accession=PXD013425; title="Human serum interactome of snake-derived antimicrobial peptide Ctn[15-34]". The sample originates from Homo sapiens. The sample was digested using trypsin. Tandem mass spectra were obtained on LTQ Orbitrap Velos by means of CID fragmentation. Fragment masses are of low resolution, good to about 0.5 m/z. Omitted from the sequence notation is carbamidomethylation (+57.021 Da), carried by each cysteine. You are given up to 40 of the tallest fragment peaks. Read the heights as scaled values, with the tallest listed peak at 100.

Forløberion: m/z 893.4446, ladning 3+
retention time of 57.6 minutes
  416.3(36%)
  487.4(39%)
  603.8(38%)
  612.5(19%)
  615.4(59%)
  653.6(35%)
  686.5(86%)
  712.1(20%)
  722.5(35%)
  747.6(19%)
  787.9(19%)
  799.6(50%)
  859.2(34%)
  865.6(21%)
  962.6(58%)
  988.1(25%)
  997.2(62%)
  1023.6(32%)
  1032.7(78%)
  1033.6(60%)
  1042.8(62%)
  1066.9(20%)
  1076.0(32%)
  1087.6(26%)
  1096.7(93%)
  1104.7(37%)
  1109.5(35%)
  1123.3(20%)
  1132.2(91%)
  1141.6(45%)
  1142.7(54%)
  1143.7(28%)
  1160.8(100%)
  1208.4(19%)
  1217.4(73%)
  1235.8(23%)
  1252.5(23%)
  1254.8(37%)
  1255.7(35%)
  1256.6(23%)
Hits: {"GGTLSMPKDEAAN(+0.98)GLMAAYLAQAGLAR": 0.80}
Measured neutral mass: 2677.312 Da
Annotation: y4 or b5 at 416.3; y5 at 487.4; y6 at 615.4; y7 at 686.5; b15^2+ at 722.5; b16^2+ at 787.9; y8 at 799.6; b18^2+ at 859.2; y9 at 962.6; b20-H2O^2+ at 988.1; b20^2+ at 997.2; b21^2+ at 1032.7; y10 at 1033.6; y21^2+ at 1066.9; b22^2+ at 1096.7; y11 at 1104.7; b23-H2O^2+ or y22-H2O^2+ at 1123.3; y22^2+ or b23^2+ at 1132.2; b24^2+ at 1160.8; b25-H2O^2+ at 1208.4; b25^2+ at 1217.4; y12 at 1235.8; b26^2+ at 1252.5